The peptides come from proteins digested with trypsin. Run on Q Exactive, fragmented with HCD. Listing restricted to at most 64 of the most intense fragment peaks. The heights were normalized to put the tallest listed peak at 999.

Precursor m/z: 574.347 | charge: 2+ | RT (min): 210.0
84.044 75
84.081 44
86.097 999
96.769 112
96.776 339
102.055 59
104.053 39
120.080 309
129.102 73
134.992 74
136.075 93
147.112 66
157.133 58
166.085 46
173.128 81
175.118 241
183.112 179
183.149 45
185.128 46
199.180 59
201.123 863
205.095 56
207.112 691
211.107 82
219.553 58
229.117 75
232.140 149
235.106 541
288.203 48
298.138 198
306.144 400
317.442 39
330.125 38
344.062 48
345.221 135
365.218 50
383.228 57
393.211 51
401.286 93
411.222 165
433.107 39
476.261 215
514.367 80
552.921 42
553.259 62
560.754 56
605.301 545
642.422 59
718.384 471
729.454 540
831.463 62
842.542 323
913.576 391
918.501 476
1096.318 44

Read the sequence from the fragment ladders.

Converting the precursor at m/z 574.347 (2+) to neutral mass gives 1146.679 Da.

The y ladder begins at 19.018 (water plus a proton) and is read from the C-terminus:
y1 175.118: +156.100 = R
y2 288.203: +113.085 = L/I
y3 401.286: +113.083 = L/I
y4 514.367: +113.081 = L/I
y5 642.422: +128.055 = Q
y6 729.454: +87.032 = S
y7 842.542: +113.088 = L/I
y8 913.576: +71.034 = A
Spacing between the final y ion and MH+: 234.11 = maybe A + Y, or F + S, or H + P; order not shown

From the N-terminus, the b series, with one proton (1.007) as its origin:
b2 235.106: +234.099 = maybe A + Y, or F + S, or H + P; order not shown
b3 306.144: +71.038 = A

Reading, N- to C-terminus: [gap 234.099]ALSQLLLR (unresolved stretches are given as masses). Each L may be isoleucine.

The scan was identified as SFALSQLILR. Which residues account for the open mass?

SF accounts for the 234.099 gap (calc. 234.100).
Its calculated mass is 1146.676 Da, and the precursor gives 1146.679.

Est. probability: 99%
What each peak is:
- immonium Q-NH3, 84.04
- immonium L/I, 86.10
- immonium F, 120.08
- int AL-CO, 157.13
- int LS-CO, 173.13
- y1, 175.12
- int LS-H2O, 183.11
- int AL, 185.13
- int LS, 201.12
- a2, 207.11
- b2, 235.11
- y2, 288.20
- b3, 306.14
- y3, 401.29
- y4, 514.37
- y5, 642.42
- y6, 729.45
- y7, 842.54
- y8, 913.58